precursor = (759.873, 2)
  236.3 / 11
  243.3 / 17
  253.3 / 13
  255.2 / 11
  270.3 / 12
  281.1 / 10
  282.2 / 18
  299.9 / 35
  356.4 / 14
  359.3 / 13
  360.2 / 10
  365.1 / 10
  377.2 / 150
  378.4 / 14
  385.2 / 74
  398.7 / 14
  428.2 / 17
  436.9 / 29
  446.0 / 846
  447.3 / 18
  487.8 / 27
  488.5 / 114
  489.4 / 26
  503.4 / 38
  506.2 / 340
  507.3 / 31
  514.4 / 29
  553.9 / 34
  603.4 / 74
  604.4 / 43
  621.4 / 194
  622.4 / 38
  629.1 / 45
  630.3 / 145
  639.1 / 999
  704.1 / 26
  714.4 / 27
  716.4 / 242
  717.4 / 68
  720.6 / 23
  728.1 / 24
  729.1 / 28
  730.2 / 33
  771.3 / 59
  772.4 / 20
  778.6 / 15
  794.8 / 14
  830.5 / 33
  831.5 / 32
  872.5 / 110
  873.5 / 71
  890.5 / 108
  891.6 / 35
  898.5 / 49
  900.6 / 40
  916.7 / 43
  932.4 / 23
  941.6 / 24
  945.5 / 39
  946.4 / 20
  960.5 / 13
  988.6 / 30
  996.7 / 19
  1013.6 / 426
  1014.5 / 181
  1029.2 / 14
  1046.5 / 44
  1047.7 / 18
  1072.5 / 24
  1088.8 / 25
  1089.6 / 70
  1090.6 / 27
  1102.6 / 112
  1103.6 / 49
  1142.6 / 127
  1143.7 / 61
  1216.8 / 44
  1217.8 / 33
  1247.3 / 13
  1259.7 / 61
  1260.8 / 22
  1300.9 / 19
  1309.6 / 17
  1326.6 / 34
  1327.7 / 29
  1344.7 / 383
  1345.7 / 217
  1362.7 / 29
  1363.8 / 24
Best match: IEGITDLRDESDR, 99%
Elemental formula: C61H103N19O26
Calculated mass: 1517.7322 Da
Share of listed intensity explained: 67%
Protein match: DNA gyrase subunit A (gyrA, P05653)
Residues the ladder does not order: I1-E2, G3-I4, L7-R8, S11-D12
Peak annotations: 639.1 y11(2+); 446.0 y7(2+); 1013.6 b9; 1344.7 b12; 506.2 y4; 1345.7 b12 M+1; 621.4 y5; 1014.5 b9 M+1; 377.2 y3; 1142.6 b10; 872.5 y7-18; 890.5 y7; 1089.6 y9-17; 1259.7 y11-17; 1143.7 b10 M+1; 898.5 b8; 622.4 y5 M+1; 503.4 y8(2+); 891.6 y7 M+1; 1326.6 b12-18; 553.9 y9(2+); 507.3 y4 M+1; 514.4 b5; 1090.6 y9-17 M+1; 1260.8 y11-17 M+1; 282.2 b3-18; 378.4 y3 M+1

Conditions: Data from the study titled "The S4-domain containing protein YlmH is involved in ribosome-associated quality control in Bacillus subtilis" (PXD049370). Organism of origin: Bacillus subtilis subsp. subtilis str. 168. Conditions of this sample: strain: 168; material: cells; medium: LB; extract: anti-FLAG affinity pull-down, in-gel tryptic digest. Proteins were proteolysed with trypsin. Note that the instrument was Q Exactive Plus. Fragment masses are of low resolution, good to about 0.5 m/z.